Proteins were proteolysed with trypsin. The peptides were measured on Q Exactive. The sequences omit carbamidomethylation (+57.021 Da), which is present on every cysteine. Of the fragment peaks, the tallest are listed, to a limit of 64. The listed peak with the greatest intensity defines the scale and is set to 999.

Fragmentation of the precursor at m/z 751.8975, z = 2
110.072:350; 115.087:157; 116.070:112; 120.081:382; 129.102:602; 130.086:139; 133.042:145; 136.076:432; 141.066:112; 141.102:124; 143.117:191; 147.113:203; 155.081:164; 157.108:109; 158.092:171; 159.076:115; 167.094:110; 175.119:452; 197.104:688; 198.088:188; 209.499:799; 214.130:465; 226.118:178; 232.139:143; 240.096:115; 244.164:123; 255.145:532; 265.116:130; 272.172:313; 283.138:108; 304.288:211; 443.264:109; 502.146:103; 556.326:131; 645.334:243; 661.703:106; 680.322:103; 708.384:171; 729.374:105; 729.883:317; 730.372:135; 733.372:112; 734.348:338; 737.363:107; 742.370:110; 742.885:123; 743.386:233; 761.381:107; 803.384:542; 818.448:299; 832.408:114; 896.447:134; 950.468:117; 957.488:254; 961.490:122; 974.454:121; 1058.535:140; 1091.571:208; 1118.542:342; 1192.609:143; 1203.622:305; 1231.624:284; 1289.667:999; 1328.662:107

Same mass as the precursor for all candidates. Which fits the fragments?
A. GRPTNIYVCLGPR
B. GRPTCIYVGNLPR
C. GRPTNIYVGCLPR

The answer is B. The number of matched b and y ions is 9 for A, 12 for B and 10 for C.

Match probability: 99%
Peaks accounted for: [(133.042, "imm. C(cam)"), (136.076, "imm. Y"), (157.108, "y1-H2O"), (158.092, "y1-NH3"), (175.119, "y1"), (197.104, "b2-NH3"), (214.130, "b2"), (255.145, "y2-NH3"), (272.172, "y2"), (556.326, "y5"), (645.334, "y11²⁺"), (742.885, "precursor-H2O²⁺"), (743.386, "precursor-NH3²⁺"), (818.448, "y7"), (1091.571, "y9"), (1118.542, "b10"), (1192.609, "y10"), (1203.622, "a11"), (1231.624, "b11"), (1289.667, "y11"), (1328.662, "b12")]